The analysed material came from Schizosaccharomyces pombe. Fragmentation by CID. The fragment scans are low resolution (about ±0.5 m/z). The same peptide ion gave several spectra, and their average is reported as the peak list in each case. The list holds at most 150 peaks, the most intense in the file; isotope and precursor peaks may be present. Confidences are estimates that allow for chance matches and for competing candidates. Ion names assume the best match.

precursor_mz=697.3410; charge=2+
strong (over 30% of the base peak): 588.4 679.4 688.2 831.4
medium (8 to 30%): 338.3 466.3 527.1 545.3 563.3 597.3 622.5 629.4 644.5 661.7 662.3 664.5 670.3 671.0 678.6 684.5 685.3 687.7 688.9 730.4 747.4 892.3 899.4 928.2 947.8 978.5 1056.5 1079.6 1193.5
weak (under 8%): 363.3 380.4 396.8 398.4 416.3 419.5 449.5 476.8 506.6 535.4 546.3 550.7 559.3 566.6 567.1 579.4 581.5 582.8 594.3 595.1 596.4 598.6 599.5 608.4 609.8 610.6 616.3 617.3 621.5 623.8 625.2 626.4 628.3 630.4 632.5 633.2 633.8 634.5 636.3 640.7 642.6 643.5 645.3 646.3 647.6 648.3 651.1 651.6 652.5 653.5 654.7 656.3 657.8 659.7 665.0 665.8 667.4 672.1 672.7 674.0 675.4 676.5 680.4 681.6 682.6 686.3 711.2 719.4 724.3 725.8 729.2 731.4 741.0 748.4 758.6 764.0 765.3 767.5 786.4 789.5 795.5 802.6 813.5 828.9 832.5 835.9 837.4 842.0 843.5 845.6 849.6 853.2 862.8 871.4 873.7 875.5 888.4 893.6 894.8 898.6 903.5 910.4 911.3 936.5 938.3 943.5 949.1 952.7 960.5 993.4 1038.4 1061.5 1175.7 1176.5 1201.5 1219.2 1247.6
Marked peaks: 688.2: precursor-H2O++ | 831.4: y6 | 588.4: y9-H2O++ | 629.4: y4 | 978.5: y7 | 730.4: y5 | 545.3: b5-H2O | 597.3: y9++ | 1193.5: y9 | 466.3: y3 | 338.3: y2 | 563.3: b5 | 1079.6: y8 | 1056.5: b9 | 664.5: b6 | 747.4: b7-H2O | 832.5: y6 13C | 960.5: y7-H2O | 416.3: b4 | 731.4: y5 13C | 630.4: y4 13C | 1061.5: y8-H2O
Proposed peptide: SINTFTTYQYR
Probability: 99%
Modifications: none
Matched intensity: 39%
Protein: Serine/threonine-protein kinase ppk29 (ppk29, Q9USS2)
Residues: 203-213
Organism: Schizosaccharomyces pombe
Residues the ladder does not order: S1-I2, Y10-R11